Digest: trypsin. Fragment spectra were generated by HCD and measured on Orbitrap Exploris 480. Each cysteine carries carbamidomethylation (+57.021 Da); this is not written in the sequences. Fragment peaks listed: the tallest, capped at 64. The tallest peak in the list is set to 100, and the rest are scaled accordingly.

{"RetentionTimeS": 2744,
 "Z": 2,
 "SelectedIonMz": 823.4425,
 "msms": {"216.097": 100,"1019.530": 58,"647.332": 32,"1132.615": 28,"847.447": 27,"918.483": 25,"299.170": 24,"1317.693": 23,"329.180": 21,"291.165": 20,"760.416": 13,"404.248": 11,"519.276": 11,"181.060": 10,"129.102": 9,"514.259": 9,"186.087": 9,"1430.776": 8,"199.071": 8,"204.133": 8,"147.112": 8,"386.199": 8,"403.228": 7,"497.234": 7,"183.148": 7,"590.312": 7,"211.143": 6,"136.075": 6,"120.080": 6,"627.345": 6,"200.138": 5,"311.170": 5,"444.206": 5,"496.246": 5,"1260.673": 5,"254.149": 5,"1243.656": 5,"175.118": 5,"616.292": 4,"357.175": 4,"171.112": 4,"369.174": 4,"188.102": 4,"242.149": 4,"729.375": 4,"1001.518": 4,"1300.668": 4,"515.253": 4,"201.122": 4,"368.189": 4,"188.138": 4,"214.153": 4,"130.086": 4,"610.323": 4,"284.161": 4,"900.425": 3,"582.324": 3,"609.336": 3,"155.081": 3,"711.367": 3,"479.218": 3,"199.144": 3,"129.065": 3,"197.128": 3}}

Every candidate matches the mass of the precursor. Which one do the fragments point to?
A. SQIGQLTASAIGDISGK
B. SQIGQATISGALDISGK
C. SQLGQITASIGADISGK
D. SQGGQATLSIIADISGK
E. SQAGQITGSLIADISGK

Candidate C.

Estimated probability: 99%
Labelled peaks:
m/z 147.112: y1
m/z 204.133: y2
m/z 291.165: y3
m/z 404.248: y4
m/z 519.276: y5
m/z 590.312: y6
m/z 647.332: y7
m/z 760.416: y8
m/z 847.447: y9
m/z 918.483: y10
m/z 1019.530: y11
m/z 1132.615: y12
m/z 1260.673: y13
m/z 1317.693: y14
m/z 1430.776: y15
m/z 216.097: b2
m/z 329.180: b3
m/z 386.199: b4
m/z 514.259: b5
m/z 627.345: b6
m/z 129.102: y1-H2O
m/z 130.086: y1-NH3
m/z 1001.518: y11-H2O
m/z 1243.656: y13-NH3
m/z 1300.668: y14-NH3
m/z 199.071: b2-NH3
m/z 311.170: b3-H2O
m/z 368.189: b4-H2O
m/z 369.174: b4-NH3
m/z 496.246: b5-H2O
m/z 497.234: b5-NH3
m/z 609.336: b6-H2O
m/z 711.367: b7-NH3
m/z 188.102: a2
m/z 129.065: internal GA
m/z 171.112: internal LG
m/z 186.087: internal GQ
m/z 201.122: internal SI
m/z 214.153: internal QL-CO
m/z 242.149: internal QL
m/z 299.170: internal QLG
m/z 357.175: internal IGAD